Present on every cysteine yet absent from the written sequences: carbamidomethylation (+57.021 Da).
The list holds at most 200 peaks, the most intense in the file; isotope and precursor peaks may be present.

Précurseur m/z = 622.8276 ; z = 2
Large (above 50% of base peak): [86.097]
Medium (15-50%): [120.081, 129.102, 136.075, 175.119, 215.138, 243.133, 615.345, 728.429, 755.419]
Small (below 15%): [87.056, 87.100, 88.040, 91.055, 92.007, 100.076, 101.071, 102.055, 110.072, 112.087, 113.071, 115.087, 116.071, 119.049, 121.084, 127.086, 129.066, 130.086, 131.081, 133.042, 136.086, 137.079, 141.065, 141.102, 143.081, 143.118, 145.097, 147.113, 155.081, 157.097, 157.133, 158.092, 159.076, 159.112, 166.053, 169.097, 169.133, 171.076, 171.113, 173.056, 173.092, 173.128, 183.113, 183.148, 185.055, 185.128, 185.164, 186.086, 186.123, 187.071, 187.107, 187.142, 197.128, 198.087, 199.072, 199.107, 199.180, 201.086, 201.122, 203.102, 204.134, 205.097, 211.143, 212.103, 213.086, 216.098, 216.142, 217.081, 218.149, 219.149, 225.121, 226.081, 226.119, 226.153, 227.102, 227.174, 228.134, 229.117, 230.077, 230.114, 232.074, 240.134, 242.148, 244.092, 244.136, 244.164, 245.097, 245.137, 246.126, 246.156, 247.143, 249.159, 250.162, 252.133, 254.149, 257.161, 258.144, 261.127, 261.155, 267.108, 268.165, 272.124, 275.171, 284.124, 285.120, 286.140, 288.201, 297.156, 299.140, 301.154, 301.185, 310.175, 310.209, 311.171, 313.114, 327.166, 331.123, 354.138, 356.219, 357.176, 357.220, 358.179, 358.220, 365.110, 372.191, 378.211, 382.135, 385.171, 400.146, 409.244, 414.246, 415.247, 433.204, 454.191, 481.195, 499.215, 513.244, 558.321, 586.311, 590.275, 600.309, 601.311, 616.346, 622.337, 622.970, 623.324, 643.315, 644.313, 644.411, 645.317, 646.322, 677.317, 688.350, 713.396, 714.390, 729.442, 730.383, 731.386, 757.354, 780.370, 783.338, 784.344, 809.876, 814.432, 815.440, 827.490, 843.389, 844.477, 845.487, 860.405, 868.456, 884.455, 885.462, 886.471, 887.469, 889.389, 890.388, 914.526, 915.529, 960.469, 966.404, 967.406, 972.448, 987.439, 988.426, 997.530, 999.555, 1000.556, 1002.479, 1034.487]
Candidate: DGGTSVIGGSLGPK, probability 0.99
Chemical formula: C52H89N15O20
Monoisotopic mass: 1243.6408 Da
Share of listed intensity explained: 30%
Residues the ladder does not order: D1-G2, G9-L11
Fragment annotation: 86.097 [immonium L/I]; 87.100 [immonium L/I+i]; 88.040 [a1]; 129.102 [y1-H2O]; 130.086 [y1-NH3]; 147.113 [y1]; 173.056 [b2]; 198.087 [internal GGT-H2O]; 216.098 [internal GGT]; 226.153 [y2-H2O]; 228.134 [internal IGG]; 230.077 [b3]; 240.134 [internal GSL-H2O]; 244.164 [y2]; 258.144 [internal GSL]; 268.165 [internal LGP]; 301.185 [y3]; 313.114 [b4-H2O]; 331.123 [b4]; 400.146 [b5-H2O]; 414.246 [y9(2+)]; 499.215 [b6-H2O]; 558.321 [y6]; 615.345 [y7]; 616.346 [y7+i]; 728.429 [y8]; 827.490 [y9]; 914.526 [y10]; 915.529 [y10+i]

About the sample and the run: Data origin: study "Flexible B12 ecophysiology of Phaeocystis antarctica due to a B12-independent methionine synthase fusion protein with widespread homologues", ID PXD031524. The specimen is from Phaeocystis antarctica. Digestion enzyme: trypsin. Acquisition was done on Q Exactive.